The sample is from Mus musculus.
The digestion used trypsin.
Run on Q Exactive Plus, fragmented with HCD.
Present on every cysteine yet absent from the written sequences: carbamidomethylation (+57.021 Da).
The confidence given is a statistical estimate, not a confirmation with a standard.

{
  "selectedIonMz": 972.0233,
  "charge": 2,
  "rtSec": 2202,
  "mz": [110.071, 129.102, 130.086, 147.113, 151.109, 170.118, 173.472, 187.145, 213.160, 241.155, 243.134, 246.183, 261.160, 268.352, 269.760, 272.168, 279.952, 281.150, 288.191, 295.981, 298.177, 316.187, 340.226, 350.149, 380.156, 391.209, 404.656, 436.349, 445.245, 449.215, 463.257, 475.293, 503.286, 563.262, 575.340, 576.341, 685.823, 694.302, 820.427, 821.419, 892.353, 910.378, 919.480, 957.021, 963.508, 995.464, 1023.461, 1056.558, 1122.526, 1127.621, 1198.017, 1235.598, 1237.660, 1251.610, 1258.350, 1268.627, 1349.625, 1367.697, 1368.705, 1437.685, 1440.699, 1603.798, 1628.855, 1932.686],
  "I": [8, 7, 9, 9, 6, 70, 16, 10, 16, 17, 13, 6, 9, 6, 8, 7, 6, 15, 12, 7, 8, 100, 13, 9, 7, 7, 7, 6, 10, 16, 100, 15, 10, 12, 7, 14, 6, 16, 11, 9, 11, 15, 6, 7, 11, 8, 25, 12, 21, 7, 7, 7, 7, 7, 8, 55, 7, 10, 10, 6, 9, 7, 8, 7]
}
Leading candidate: TK(+86.04)FLVPDHVNMSELVK
Assignment confidence: probable, 90%
Other candidates: -
Formula: C88H143N21O26S; Theoretical neutral mass: 1942.0234 Da; Mass error: +4.5 ppm; Bond coverage: 11 of 15; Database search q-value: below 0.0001; Protein: Microtubule-associated protein 1 light chain 3 alpha (Map1lc3a, Q91VR7); Protein positions: 50-65; Taxon: Mus musculus; Order not shown by the fragments: T1-K2, P6-D7, S12-L14
Assigned peaks: 110.071 [Imm-H] | 129.102 [y1-H2O] | 130.086 [y1-NH3] | 147.113 [y1] | 213.160 [internal LV] | 243.134 [internal EL] | 246.183 [y2] | 261.160 [internal FL] | 288.191 [a2] | 298.177 [b2-H2O] | 316.187 [b2] | 350.149 [internal PDH] | 445.245 [b3-H2O] | 449.215 [internal VPDH] | 463.257 [b3] | 475.293 [internal K(+86.04)FL] | 563.262 [internal PDHVN] | 575.340 [y5] | 576.341 [b4] | 694.302 [internal PDHVNM] | 820.427 [y7] | 919.480 [y8] | 963.508 [parent-NH3²⁺] | 1056.558 [y9] | 1237.660 [b10] | 1251.610 [y11-NH3] | 1268.627 [y11] | 1367.697 [y12] | 1368.705 [b11]